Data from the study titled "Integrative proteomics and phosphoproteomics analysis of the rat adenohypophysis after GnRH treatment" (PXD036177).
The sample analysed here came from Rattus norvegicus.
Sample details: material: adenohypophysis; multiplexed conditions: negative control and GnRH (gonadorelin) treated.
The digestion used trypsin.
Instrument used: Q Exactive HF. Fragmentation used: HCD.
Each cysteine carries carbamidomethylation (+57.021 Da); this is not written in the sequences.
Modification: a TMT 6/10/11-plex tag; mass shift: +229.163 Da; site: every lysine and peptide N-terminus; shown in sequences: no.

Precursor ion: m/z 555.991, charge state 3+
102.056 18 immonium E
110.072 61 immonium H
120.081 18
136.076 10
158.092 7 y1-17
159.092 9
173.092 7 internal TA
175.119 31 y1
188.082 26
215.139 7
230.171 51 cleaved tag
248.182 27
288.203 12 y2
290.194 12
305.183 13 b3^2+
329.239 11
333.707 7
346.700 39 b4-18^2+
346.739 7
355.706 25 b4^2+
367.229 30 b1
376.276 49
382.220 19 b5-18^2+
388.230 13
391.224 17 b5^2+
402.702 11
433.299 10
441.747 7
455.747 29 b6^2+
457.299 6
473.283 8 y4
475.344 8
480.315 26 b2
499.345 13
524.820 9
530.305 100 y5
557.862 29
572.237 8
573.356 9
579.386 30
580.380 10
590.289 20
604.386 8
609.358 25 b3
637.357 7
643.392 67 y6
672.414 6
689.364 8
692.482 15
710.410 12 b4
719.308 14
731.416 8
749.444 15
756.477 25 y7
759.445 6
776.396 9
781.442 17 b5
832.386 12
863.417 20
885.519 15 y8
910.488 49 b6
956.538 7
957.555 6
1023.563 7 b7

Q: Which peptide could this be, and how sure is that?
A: HLETAEILGANIR
Estimated confidence: 99%
Runners-up: n/a

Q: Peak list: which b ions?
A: b1, b2, b3, b4, b5, b6 and b7.

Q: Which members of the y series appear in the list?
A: y1, y2, y4, y5, y6, y7 and y8.